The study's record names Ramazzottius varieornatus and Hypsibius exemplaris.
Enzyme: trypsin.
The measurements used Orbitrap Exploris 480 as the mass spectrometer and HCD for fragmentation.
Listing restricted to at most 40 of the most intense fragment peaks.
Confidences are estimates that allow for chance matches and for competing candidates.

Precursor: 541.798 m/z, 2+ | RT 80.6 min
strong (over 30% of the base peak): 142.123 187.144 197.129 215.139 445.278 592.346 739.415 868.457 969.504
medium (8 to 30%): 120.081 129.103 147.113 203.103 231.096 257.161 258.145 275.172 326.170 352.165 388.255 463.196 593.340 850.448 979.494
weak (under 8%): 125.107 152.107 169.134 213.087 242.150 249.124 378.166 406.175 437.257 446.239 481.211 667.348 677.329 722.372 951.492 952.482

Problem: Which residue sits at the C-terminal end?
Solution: Lysine (K)

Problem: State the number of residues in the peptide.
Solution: 9 amino acid residues.

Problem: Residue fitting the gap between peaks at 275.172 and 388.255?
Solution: gap=113.083; residue=leucine or isoleucine (L/I); residue mass=113.084

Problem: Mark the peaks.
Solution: 147.113 -> y1 +K, 275.172 -> y2 +Q, 388.255 -> y3 +L, 445.278 -> y4 +G, 592.346 -> y5 +F, 739.415 -> y6 +F, 868.457 -> y7 +E, 969.504 -> y8 +T, 215.139 -> b2 +IT, 129.103 -> y1-H2O, 257.161 -> y2-H2O, 258.145 -> y2-NH3, 850.448 -> y7-H2O, 951.492 -> y8-H2O, 952.482 -> y8-NH3, 197.129 -> b2-H2O, 326.170 -> b3-H2O, 677.329 -> b6-H2O, 187.144 -> a2, 203.103 -> internal TE-CO, 213.087 -> internal TE-H2O, 231.096 -> internal TE, 242.150 -> internal LQ, 352.165 -> internal FFG, 378.166 -> internal TEF, 446.239 -> internal FGLQ, 481.211 -> internal EFFG, 120.081 -> Imm-F

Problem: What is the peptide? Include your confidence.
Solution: ITEFFGLQK
How sure: secure, 99%

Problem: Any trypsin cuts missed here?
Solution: Zero missed sites.

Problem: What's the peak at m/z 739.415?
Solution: Peak at m/z 739.415, assigned y6: the last 6 residues (FFGLQK), charge 1+.

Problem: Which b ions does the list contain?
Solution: b2.

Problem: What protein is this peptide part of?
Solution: Protein disulfide-isomerase (RvY_09797-1, A0A1D1VIF5, Ramazzottius varieornatus), residues 302 to 310; it is shared, with other genes numbering 1.